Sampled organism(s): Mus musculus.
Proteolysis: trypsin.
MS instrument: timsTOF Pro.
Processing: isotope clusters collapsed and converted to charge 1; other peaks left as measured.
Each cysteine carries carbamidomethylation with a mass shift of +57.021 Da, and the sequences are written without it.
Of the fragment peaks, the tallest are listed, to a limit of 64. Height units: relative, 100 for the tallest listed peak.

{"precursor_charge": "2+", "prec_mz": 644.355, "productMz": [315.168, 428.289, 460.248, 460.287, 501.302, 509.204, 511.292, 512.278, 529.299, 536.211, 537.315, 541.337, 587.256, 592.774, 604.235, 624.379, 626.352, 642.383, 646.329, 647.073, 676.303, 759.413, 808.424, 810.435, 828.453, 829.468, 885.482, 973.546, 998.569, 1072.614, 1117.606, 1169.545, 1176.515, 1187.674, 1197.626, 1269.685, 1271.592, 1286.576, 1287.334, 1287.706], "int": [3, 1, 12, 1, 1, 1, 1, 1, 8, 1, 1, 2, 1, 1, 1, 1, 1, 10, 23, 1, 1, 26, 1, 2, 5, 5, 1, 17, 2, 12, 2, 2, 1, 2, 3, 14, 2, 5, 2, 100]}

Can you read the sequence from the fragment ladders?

The 2+ precursor at m/z 644.355 corresponds to a neutral mass of 1286.695 Da.

Series: y; read from: C-terminus; start: water plus a proton (19.018):
y(n) 460.248: +441.230 = an open gap
y(n) 646.329: +186.081 = W
y(n) 759.413: +113.084 = L/I
y(n) 973.546: +214.133 = maybe L/I + T; order not shown
y(n) 1072.614: +99.068 = V
Subtracting the last y ion from MH+: 215.09 = maybe N + T, or Q + S; order not shown

b ions, from the N-terminus, starting at a proton (1.007):
b(n) 315.168: +314.161 = maybe K + W; order not shown
b(n) 529.299: +214.131 = maybe L/I + T; order not shown
b(n) 642.383: +113.084 = L/I
b(n) 828.453: +186.070 = W
b(n) 885.482: +57.029 = G
b(n) 998.569: +113.087 = L/I
(MH+ - H2O) less the final b ion: 271.12 = maybe D + R; order not shown

So far the sequence reads (215.09 Da)V(214.131 Da)LWGL(271.12 Da), with masses in place of the unread parts. Read L as L or I.

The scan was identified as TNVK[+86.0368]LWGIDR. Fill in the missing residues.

- TN: calculated 215.091, observed 215.09
- K[+86.0368]: calculated 214.132, observed 214.131
- DR: calculated 271.128, observed 271.12
Calculated mass 1286.698 Da; observed 1286.695 Da.

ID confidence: 90%
Annotated peaks: 1287.71: parent, 759.41: y6, 646.33: y5, 973.55: y7, 460.25: y4, 1072.61: y8, 642.38: b5, 529.30: b4, 828.45: b6, 315.17: b3, 541.34: int. NVK[+86.0368]L, 998.57: b8, 512.28: b4-NH3, 885.48: b7, 501.30: a4, 511.29: b4-H2O, 624.38: b5-H2O